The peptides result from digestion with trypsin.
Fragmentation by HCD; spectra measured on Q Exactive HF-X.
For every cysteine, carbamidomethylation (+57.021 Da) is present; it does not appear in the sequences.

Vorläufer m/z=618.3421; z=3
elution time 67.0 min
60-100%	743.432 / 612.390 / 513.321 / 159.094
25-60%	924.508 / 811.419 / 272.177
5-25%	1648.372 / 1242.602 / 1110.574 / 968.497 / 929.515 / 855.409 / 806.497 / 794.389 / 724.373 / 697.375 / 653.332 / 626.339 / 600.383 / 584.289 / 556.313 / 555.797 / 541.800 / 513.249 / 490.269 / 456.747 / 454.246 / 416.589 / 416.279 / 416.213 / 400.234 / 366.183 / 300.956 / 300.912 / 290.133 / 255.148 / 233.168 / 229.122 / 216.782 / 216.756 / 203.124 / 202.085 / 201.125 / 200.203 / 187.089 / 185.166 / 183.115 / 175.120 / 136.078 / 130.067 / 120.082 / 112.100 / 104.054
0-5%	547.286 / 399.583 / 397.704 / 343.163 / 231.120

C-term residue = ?
R, that is, arginine.

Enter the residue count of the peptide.
The peptide has 15 residues.

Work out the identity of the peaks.
y1 = 175.120, y2 = 272.177, y3 = 400.234, y4 = 513.321, y5 = 612.390, y6 = 743.432, y7 = 929.515, b2 = 229.122, b3 = 366.183, b4 = 513.249, b5 = 626.339, b6 = 697.375, b7 = 811.419, b8 = 924.508, b9 = 1110.574, b9++ = 555.797, y2-NH3 = 255.148, y7-NH3++ = 456.747, b7-NH3 = 794.389, b7-NH3++ = 397.704, b8-NH3++ = 454.246, b9-NH3++ = 547.286, a2 = 201.125, int. MV-CO = 203.124, int. MV = 231.120, Imm-M = 104.054, Imm-F = 120.082, Imm-W = 159.094

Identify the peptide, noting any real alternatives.
LDHFLANLWMVLQPR (near certain, 99%)

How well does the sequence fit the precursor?
Theoretical m/z = 618.3345, thus error = +12.2 ppm.

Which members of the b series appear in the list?
b2, b3, b4, b5, b6, b7, b8 and b9.

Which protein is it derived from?
Thiamine diphosphokinase (RAK27_17190, A0AAW9K982, Carnobacterium maltaromaticum), residues 109 to 123.